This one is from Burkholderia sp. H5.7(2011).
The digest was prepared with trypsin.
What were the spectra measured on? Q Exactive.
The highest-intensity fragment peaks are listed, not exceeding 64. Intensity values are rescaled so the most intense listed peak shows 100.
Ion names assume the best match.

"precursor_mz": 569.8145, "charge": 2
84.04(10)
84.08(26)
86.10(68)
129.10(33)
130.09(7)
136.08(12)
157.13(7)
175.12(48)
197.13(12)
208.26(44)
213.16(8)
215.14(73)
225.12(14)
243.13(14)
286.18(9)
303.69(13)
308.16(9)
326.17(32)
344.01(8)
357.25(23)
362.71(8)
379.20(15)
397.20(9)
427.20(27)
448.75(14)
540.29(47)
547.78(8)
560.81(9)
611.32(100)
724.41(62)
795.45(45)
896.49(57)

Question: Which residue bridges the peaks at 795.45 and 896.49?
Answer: The gap comes to 101.04. The residue that fits is threonine (T), residue mass 101.05.

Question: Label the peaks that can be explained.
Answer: 175.12 y1, 540.29 y4, 611.32 y5, 724.41 y6, 362.71 y6++, 795.45 y7, 896.49 y8, 448.75 y8++, 243.13 b2, 225.12 b2-H2O, 326.17 b3-H2O, 397.20 b4-H2O, 215.14 a2, 560.81 precursor-H2O++, 286.18 int LTA, 84.04 imm E-H2O, 86.10 imm L/I

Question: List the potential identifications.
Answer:
  ELTALAVHER 0.99

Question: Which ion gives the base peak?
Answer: The ion y5 gives the peak at m/z 611.32; it corresponds to the last 5 residues (AVHER), charge 1+.

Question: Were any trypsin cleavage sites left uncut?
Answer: Missed sites: 0.

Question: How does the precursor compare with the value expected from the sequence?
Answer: Computed m/z 569.8144, giving +0.2 ppm error.